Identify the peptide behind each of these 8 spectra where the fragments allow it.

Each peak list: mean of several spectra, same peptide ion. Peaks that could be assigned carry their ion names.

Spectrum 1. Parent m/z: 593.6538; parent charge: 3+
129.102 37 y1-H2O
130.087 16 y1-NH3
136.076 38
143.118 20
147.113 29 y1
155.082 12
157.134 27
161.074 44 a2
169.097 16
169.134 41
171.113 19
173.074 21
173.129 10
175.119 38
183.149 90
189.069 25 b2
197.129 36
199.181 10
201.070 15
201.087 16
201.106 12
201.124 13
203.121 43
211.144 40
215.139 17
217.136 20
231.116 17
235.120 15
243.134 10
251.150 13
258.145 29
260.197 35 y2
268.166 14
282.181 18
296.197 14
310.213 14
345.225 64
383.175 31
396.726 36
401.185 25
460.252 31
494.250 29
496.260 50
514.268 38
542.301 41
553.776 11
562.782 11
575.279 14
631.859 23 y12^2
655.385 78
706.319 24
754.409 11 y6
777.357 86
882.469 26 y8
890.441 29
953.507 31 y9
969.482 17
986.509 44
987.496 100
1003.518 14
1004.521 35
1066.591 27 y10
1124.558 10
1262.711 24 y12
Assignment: GMSGIAPVLAGAHLEDLK
Estimated confidence: high
Bond coverage: 8 of 17 | Protein's organism: Escherichia coli

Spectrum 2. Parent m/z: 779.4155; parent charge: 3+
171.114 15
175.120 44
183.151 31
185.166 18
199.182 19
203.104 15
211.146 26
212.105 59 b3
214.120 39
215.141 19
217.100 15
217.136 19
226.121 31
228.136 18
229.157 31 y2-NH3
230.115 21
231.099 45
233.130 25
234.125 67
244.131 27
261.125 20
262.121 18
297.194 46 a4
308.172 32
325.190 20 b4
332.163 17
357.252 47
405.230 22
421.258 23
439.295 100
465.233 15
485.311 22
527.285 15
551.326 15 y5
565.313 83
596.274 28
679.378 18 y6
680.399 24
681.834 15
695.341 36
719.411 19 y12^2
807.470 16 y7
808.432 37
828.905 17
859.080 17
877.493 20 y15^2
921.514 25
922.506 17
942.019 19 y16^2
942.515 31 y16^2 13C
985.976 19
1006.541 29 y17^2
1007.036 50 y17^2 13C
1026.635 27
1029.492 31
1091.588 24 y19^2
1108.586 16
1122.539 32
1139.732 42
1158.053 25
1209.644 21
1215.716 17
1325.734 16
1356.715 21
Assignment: GPGLEEGMKIFQELKQTFGVK
Estimated confidence: high
Bond coverage: 9 of 20 | Protein's organism: Escherichia coli

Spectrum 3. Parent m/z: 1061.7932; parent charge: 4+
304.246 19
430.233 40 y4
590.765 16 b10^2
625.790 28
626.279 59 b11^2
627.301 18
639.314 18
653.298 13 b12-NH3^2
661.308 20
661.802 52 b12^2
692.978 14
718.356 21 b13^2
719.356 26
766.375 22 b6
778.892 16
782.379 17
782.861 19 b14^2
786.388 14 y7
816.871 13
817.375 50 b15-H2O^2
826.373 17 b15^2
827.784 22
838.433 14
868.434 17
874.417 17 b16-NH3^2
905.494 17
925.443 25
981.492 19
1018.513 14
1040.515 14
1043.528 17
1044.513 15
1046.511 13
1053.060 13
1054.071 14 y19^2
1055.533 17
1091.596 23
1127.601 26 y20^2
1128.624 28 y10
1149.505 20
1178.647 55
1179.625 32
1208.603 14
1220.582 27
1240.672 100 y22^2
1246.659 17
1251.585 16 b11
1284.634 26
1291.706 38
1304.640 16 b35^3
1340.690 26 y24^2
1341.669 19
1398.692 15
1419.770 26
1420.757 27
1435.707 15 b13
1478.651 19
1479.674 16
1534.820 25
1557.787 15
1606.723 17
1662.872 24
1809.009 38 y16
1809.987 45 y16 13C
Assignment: HHQTYVNN(+0.98)ANAALESLPEFANLPVEELITKLDQLPADK
Estimated confidence: very low
Competing matches: HHQTYVNNAN(+0.98)AALESLPEFANLPVEELITKLDQLPADK (very low); HHQTYVN(+0.98)NANAALESLPEFANLPVEELITKLDQLPADK (very low)
Protein's organism: Escherichia coli

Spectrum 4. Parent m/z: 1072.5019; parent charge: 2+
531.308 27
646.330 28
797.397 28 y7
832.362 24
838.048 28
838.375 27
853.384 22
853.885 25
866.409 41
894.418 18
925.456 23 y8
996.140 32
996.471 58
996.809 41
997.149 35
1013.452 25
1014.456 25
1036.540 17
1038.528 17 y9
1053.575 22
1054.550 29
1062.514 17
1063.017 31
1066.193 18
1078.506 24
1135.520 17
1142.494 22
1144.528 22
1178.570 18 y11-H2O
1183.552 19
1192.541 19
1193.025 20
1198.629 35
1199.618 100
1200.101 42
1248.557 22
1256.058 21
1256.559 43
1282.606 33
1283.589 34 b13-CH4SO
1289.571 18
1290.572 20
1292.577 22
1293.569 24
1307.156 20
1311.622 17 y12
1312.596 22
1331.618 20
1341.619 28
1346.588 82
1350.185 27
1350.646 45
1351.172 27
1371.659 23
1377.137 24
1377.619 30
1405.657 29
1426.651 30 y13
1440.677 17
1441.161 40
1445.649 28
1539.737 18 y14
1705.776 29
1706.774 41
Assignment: GLTN(+0.98)M(+15.99)ALDDSALQGFFGVDR
Estimated confidence: high
Bond coverage: 6 of 19 | Protein's organism: Escherichia coli

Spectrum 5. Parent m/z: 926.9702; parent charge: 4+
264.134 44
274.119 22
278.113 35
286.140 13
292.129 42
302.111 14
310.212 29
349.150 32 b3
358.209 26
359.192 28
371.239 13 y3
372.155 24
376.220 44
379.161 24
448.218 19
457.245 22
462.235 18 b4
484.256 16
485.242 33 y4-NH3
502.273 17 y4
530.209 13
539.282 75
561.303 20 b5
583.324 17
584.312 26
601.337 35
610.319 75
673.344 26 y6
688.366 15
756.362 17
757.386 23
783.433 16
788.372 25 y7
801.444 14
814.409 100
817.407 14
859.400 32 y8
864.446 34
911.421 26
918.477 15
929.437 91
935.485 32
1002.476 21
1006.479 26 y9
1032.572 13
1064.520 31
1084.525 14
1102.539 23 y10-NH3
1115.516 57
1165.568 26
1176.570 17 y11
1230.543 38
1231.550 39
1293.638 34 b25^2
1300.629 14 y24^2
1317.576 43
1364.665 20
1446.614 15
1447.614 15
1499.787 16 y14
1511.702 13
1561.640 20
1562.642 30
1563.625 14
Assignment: GYQLVSDAASLN(+0.98)SVTEANQQKPLLGLFADGNMPVR
Estimated confidence: low
Competing matches: GYQLVSDAASLNSVTEAN(+0.98)QQKPLLGLFADGNMPVR (very low)
Protein's organism: Escherichia coli

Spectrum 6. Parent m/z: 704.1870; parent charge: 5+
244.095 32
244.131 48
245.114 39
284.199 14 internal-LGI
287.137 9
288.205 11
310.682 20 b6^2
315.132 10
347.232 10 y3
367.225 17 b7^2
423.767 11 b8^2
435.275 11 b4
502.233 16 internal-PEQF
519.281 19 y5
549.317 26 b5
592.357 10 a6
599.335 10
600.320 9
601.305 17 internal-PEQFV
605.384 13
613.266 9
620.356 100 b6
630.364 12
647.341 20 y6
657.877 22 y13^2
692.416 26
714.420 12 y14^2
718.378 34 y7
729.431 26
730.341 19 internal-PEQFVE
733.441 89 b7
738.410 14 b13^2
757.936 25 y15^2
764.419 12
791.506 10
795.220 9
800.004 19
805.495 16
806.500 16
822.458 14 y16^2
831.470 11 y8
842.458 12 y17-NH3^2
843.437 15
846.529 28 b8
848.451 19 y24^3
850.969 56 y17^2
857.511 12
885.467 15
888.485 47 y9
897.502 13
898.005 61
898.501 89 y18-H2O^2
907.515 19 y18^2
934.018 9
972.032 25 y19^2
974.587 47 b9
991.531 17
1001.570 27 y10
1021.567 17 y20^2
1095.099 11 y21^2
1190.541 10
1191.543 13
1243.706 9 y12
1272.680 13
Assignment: HALLNAILQPEQFVEIGESLANKLGIAQGDTVK
Estimated confidence: very high
Bond coverage: 23 of 32 | Protein's organism: Escherichia coli

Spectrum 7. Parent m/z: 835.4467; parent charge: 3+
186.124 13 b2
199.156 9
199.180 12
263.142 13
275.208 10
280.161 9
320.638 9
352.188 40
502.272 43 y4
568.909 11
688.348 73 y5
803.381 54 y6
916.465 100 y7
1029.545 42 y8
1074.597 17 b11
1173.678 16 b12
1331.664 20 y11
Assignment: GKLAFISQSAAVSNTILDWAQQR
Estimated confidence: high
Bond coverage: 8 of 22 | Protein's organism: Escherichia coli

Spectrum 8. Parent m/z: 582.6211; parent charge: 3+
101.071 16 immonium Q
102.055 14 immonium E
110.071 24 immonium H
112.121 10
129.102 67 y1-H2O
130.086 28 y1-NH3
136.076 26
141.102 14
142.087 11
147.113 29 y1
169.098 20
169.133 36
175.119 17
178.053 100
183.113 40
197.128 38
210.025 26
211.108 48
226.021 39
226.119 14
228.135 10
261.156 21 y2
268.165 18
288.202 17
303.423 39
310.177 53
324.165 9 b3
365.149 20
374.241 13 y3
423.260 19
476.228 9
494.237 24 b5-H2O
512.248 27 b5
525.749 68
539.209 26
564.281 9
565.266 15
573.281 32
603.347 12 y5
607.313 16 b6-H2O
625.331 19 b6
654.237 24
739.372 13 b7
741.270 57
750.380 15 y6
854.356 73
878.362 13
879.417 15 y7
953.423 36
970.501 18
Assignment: HSVSTLNQEM(+15.99)TQLNK
Estimated confidence: very high
Bond coverage: 10 of 14

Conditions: The sample was taken from Escherichia coli. Method used for fragmentation: HCD.